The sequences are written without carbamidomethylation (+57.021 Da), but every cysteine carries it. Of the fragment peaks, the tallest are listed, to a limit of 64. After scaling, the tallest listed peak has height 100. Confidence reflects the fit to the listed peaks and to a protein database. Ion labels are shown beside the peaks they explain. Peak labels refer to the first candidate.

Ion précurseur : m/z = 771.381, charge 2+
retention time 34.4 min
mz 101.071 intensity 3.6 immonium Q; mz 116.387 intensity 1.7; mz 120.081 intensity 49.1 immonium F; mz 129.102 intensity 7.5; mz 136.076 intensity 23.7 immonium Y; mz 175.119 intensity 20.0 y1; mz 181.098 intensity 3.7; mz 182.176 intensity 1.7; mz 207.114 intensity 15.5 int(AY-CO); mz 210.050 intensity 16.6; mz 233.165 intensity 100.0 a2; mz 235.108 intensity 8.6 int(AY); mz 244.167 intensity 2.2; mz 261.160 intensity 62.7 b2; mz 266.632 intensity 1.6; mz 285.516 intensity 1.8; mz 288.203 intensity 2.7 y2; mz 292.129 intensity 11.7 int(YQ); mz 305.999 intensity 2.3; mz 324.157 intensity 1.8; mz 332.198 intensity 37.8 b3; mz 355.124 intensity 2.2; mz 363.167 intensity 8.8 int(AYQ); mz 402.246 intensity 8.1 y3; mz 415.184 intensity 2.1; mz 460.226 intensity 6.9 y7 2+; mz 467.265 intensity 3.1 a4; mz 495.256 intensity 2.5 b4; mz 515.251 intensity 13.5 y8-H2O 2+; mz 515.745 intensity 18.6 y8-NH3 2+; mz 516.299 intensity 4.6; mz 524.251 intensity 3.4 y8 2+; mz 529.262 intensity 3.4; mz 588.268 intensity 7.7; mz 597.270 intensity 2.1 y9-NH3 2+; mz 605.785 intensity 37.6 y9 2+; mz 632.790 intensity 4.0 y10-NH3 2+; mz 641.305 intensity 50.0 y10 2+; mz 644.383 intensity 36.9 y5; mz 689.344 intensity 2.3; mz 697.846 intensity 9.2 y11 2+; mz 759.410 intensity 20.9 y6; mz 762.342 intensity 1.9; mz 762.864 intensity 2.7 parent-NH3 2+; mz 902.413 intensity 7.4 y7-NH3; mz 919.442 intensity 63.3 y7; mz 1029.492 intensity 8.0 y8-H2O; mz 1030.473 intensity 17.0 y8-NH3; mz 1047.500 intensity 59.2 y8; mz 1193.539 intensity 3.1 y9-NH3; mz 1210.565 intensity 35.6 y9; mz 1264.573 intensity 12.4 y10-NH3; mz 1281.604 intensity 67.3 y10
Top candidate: FIAYQCDKNNLR
Probability correct: 99%
Mods: only the fixed ones
Share of listed intensity explained: 93%
Bonds covered: 10 of 11
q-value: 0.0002
Protein's organism: Clostridioides difficile
Observed mass: 1540.747 Da
Residues whose order the peaks leave open: K8-N9

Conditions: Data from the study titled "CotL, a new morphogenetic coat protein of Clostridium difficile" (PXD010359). Sample organism: Clostridioides difficile 630. Digestion of the proteins employed trypsin. The instrument was Q Exactive HF, and the fragmentation method was HCD.